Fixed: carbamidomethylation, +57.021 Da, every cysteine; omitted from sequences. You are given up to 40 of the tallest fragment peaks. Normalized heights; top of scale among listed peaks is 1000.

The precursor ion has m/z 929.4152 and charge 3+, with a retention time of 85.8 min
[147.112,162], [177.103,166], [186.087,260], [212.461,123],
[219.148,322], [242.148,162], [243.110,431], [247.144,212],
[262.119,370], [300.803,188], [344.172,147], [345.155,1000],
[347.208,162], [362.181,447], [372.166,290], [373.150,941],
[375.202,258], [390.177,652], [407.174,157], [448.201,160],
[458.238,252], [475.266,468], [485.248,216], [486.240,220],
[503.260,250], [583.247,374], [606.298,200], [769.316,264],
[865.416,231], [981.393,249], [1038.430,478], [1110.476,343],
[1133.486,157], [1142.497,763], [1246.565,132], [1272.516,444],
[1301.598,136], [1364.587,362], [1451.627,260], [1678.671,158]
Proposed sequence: QGGFLPGGGSLHSAM[+15.9949]TPHGPDADCFEK [fairly confident, 90%]
Chemical formula: C119H176N34O40S2
Monoisotopic mass: 2785.2224 Da
Backbone bonds with an ion: 11 of 26
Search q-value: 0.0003
Observed mass: 2785.224 Da
Identified fragments: 147.112 y1, 186.087 b2, 243.110 b3, 262.119 internal GGF, 362.181 a4, 372.166 b4-18, 373.150 b4-17, 375.202 internal GGFL, 390.177 b4, 475.266 a5, 485.248 b5-18, 486.240 b5-17, 503.260 b5, 583.247 y4, 769.316 y6, 981.393 y8, 1038.430 y9, 1133.486 y22-18(2+), 1142.497 y22(2+), 1272.516 y11, 1678.671 y15

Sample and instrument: This sample is of Rattus norvegicus origin. Recorded for this sample: strain: Sprague-Dawley; material: liver; treatment: none (standard diet alone); dose: 0 mg/kg body weight; medium: standard diet; time: 12 weeks. The protein sample was treated with trypsin for digestion. MS instrument: Q Exactive | fragmentation: HCD.